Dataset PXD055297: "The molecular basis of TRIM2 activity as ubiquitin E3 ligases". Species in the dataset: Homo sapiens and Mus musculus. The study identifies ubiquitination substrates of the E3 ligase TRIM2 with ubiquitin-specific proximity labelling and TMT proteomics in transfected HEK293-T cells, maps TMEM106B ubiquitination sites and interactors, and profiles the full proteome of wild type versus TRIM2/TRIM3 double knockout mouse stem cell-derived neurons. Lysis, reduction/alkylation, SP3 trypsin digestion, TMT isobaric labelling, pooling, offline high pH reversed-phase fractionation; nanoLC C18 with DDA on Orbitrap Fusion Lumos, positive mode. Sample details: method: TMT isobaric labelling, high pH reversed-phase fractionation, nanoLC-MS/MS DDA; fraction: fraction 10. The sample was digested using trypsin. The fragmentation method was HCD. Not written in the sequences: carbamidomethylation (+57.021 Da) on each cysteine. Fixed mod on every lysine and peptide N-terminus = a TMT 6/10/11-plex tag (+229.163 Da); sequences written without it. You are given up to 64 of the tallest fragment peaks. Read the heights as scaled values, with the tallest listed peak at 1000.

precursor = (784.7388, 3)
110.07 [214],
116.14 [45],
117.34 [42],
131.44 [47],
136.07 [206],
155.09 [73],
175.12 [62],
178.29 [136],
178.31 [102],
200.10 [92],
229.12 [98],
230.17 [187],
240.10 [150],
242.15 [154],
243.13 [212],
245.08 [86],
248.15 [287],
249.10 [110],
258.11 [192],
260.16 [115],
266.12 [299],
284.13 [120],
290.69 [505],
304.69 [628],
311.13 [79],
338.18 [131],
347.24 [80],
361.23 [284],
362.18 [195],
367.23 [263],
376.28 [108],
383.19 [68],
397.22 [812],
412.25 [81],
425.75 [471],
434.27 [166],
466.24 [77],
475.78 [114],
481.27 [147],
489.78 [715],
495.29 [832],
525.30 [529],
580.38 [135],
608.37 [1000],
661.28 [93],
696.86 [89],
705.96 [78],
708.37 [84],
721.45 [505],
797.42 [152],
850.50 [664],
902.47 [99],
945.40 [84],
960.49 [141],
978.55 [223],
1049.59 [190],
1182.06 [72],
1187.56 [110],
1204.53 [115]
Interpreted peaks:
| m/z | ion |
|---|---|
| 110.07 | H immonium |
| 136.07 | Y immonium |
| 200.10 | QA internal |
| 229.12 | VE internal |
| 230.17 | whole tag |
| 240.10 | EQ-H2O internal |
| 242.15 | y2-H2O |
| 243.13 | y2-NH3 |
| 245.08 | ED internal |
| 248.15 | b2^2 |
| 258.11 | EQ internal |
| 260.16 | y2 |
| 266.12 | HQ internal |
| 304.69 | b3^2 |
| 338.18 | TVH internal |
| 361.23 | b4^2 |
| 367.23 | b1 |
| 397.22 | y3 |
| 425.75 | b5^2 |
| 481.27 | b6-NH3^2 |
| 489.78 | b6^2 |
| 495.29 | b2 |
| 525.30 | b7^2 |
| 580.38 | a3 |
| 608.37 | b3 |
| 696.86 | b10^2 |
| 708.37 | y6-H2O |
| 721.45 | b4 |
| 797.42 | y7 |
| 850.50 | b5 |
| 978.55 | b6 |
| 1049.59 | b7 |
Candidates, best first:
1. HQILEQAVEDYAETVHQL (confidence 99%)
Modifications: only the fixed ones
Theoretical neutral mass: 2351.1960 Da
Share of listed intensity explained: 77%
Bonds covered: 11 of 17
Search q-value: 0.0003
Residues whose order the peaks leave open: V8-D10, A12-V15, Q17-L18